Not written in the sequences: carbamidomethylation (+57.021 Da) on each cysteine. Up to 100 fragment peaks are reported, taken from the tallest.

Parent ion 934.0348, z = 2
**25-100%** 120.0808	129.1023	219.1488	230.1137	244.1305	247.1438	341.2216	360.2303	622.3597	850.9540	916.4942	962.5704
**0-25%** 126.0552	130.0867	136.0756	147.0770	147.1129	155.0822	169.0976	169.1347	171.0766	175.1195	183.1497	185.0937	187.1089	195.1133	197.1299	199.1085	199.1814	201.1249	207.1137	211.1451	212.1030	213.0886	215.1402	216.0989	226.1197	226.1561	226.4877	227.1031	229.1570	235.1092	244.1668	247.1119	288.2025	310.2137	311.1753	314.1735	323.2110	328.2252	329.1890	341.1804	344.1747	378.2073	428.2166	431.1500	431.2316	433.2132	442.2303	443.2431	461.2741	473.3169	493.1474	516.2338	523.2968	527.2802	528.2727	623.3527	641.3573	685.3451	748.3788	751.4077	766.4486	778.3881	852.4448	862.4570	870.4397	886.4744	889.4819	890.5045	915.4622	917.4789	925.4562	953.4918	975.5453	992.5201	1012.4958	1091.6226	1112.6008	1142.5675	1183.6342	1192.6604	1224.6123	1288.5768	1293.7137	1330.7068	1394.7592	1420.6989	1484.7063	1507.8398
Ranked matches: unidentified

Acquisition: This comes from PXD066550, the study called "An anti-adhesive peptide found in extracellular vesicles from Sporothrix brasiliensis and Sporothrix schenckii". The sample under study is from Sporothrix sp. Digestion was done with trypsin. Fragmentation by HCD; spectra measured on Orbitrap Exploris 480.